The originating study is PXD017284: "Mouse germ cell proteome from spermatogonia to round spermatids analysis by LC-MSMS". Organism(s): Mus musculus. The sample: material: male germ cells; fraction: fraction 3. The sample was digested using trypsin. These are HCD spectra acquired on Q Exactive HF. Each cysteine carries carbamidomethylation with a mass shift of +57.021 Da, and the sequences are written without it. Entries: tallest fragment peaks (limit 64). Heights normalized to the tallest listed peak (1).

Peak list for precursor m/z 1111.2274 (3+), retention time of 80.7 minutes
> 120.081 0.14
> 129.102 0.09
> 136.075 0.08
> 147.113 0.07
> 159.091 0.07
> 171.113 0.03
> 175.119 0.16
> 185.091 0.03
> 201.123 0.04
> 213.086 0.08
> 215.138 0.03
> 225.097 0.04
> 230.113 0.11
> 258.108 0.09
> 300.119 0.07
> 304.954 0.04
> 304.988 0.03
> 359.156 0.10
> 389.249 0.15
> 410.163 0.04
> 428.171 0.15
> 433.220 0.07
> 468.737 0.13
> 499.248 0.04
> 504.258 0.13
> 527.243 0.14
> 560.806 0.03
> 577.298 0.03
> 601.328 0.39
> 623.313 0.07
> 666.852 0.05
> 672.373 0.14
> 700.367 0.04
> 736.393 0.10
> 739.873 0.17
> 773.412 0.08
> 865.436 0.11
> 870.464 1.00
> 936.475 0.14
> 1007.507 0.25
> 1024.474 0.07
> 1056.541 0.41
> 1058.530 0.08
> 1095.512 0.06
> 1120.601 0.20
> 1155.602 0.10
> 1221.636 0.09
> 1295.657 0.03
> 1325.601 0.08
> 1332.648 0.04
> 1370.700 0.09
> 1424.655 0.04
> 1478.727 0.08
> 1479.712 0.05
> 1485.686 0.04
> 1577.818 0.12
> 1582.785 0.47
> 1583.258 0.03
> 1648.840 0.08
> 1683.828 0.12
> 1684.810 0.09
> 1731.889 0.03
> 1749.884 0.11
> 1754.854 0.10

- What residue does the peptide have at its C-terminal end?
  Arginine (R).

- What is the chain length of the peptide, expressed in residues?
  Residue count: 31.

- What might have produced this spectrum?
  HSTPSLLEAALTQEVATPDSQVWPTAPDITR
Estimated confidence: 0.99

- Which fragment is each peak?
  159.091 = W immonium, 171.113 = internal-VA, 175.119 = y1+, 185.091 = internal-PS, 201.123 = internal-SL, 213.086 = internal-PD, 215.138 = internal-LT, 225.097 = b2+, 230.113 = internal-TQ, 258.108 = internal-QE, 300.119 = internal-PDS, 359.156 = internal-TQE, 389.249 = y3+, 433.220 = b8++, 468.737 = b9++, 504.258 = b10++, 527.243 = internal-PDSQV, 560.806 = b11++, 601.328 = y5+, 623.313 = b6+, 672.373 = y6+, 736.393 = b7+, 739.873 = b14++, 773.412 = y7+, 865.436 = b8+, 870.464 = y8+, 936.475 = b9+, 1007.507 = b10+, 1056.541 = y9+, 1120.601 = b11+, 1155.602 = y10+, 1221.636 = b12+, 1370.700 = y12+, 1478.727 = b14+, 1577.818 = b15+, 1582.785 = y14+, 1648.840 = b16+, 1683.828 = y15+, 1731.889 = b17-H2O+, 1749.884 = b17+, 1754.854 = y16+